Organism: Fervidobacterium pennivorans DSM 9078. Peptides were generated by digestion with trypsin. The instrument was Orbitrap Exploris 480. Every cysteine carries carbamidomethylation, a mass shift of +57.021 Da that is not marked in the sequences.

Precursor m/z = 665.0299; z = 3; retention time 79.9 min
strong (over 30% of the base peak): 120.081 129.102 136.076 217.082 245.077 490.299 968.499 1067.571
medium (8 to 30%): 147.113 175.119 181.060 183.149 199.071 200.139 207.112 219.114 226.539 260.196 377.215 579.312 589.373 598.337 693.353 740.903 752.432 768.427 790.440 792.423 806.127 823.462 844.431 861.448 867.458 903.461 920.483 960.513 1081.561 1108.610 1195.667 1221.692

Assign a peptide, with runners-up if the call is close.
1. AKYGVQVDVIQVNFGDIK	near certain, 99%

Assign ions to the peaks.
{"120.08": "immonium F", "129.10": "y1-H2O", "136.08": "immonium Y", "147.11": "y1", "200.14": "b2", "260.20": "y2", "579.31": "y5", "693.35": "y6", "792.42": "y7", "861.45": "b8", "903.46": "y8-NH3", "920.48": "y8", "960.51": "b9"}

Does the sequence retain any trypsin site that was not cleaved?
1 missed: after K2.

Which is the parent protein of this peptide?
Maltose-binding periplasmic protein (Ferpe_0984, H9UC51), residues 45 to 62.

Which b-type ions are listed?
b2, b8 and b9.